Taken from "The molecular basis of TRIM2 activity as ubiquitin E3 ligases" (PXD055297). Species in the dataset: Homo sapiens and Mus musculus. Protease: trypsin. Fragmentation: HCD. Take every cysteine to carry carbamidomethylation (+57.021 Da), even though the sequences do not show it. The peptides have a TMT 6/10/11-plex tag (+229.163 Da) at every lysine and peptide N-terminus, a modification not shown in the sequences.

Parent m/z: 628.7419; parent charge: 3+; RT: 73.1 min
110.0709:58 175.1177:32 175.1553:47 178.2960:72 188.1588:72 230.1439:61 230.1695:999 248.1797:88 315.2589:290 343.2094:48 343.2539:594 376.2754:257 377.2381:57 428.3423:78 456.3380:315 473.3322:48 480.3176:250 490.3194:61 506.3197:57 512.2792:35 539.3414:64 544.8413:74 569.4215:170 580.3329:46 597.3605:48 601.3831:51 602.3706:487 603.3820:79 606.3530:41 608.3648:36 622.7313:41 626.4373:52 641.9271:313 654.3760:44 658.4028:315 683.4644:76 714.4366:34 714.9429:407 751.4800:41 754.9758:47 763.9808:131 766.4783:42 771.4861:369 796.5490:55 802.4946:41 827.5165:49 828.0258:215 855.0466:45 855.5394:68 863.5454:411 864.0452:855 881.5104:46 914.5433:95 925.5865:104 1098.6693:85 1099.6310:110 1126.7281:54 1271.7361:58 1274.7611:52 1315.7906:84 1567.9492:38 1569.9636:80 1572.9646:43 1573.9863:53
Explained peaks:
- tag ion, 230.1695
- a1, 315.2589
- b1, 343.2539
- y1, 376.2754
- a2, 428.3423
- b2, 456.3380
- y4^2, 480.3176
- y5^2, 544.8413
- b3, 569.4215
- y6^2, 601.3831
- y3, 602.3706
- b4, 626.4373
- b8^2, 641.9271
- y8^2, 658.4028
- b5, 683.4644
- y9^2, 714.9429
- b10^2, 754.9758
- y10^2, 771.4861
- b6, 796.5490
- b7, 925.5865
- y8, 1315.7906
Potential peptides:
1. LILGGLEKPEK - very high, 99%
Elemental formula: C79[13C]12H157N16[15N]3O22; Theoretical neutral mass: 1883.2064 Da; Backbone bonds with an ion: 9 of 10; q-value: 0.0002; Source protein: Microsomal triglyceride transfer protein large subunit (Mttp, O08601); Protein positions: 456-466; Organism: Mus musculus